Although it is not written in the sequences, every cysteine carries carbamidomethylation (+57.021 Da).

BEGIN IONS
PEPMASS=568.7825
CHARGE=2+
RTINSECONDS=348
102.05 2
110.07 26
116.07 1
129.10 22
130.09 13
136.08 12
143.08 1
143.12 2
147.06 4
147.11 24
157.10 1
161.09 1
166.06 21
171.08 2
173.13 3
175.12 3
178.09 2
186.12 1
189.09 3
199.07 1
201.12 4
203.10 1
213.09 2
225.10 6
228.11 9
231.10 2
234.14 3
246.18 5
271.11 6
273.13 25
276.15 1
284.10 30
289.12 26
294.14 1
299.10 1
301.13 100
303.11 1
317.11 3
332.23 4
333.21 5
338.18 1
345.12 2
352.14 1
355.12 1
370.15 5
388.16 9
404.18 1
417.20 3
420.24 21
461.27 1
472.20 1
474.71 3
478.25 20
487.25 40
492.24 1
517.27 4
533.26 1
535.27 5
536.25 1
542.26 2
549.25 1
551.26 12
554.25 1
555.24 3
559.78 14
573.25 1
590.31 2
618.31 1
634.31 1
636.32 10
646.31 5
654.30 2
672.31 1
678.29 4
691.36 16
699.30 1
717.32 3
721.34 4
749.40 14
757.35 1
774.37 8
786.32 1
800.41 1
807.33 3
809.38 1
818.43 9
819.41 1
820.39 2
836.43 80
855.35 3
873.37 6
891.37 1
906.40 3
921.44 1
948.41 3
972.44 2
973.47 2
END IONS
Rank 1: YHSLTDSSVK
Chance of being right: 99%
Mods: none; Theoretical neutral mass: 1135.5510 Da; Intensity explained: 67%; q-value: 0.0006; Protein match: WD40 repeat-containing protein (DDB_G0293070, Q54CB5); Position in protein: 1338-1347; Organism: Dictyostelium discoideum; Precursor neutral mass: 1135.550 Da
Explained peaks:
mz,ion
147.11,y1
246.18,y2
333.21,y3
420.24,y4
535.27,y5
636.32,y6
749.40,y7
836.43,y8
487.25,y9^2
301.13,b2
388.16,b3
717.32,b6
891.37,b8
129.10,y1-H2O
130.09,y1-NH3
618.31,y6-H2O
818.43,y8-H2O
819.41,y8-NH3
478.25,y9-H2O^2
370.15,b3-H2O
699.30,b6-H2O
873.37,b8-H2O
972.44,b9-H2O
273.13,a2
559.78,prec-H2O^2
173.13,internal SL-CO
201.12,internal SL
225.10,internal HS
338.18,internal HSL
417.20,internal SLTD
110.07,imm. H
136.08,imm. Y
Looks chimeric with: ETVEEAEDSK [z=2] - b2 231.10, y2 234.14, y5 549.25, y6 678.29, y7 807.33, y8 906.40

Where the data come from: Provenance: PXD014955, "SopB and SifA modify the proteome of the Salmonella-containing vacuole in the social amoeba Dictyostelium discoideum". The study covers Dictyostelium discoideum and Salmonella enterica subsp. enterica serovar Typhimurium str. 14028S. Conditions of this sample: fraction: gel slice 2. Proteolytic enzyme: trypsin. Instrument: Q Exactive (fragmentation by HCD).